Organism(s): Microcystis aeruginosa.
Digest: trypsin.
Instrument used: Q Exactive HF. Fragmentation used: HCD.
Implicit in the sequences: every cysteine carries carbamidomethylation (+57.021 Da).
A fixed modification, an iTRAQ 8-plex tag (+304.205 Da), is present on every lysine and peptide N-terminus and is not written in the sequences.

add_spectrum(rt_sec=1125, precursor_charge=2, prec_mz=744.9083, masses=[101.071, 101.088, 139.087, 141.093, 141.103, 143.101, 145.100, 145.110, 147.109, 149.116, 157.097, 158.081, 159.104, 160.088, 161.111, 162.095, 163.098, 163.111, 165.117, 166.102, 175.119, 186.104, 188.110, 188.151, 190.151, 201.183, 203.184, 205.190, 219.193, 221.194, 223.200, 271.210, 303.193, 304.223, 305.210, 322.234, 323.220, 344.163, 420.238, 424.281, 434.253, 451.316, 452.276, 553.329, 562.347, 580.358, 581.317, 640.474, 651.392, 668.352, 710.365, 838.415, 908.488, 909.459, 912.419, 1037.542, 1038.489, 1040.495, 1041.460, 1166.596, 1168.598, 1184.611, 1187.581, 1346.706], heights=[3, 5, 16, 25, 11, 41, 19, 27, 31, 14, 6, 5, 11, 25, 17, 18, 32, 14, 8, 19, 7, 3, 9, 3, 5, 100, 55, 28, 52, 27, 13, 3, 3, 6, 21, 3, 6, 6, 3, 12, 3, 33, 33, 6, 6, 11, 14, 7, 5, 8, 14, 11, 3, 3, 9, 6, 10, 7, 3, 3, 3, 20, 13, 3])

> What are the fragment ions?
101.071 → imm. Q
305.210 → tag ion
424.281 → a1+
451.316 → y1+
452.276 → b1+
553.329 → a2+
562.347 → y2-H2O+
580.358 → y2+
581.317 → b2+
651.392 → y3+
710.365 → b3+
838.415 → b4+
908.488 → y5+
909.459 → b5+
1037.542 → y6+
1038.489 → b6+

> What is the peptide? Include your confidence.
FQ[Deamidated]EQAEK 99%

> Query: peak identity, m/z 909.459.
It is b5+ at m/z 909.459: the first 5 residues (FQEQA), charge 1+.

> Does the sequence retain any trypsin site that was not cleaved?
No missed cleavages.

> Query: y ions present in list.
y1, y2, y3, y5 and y6.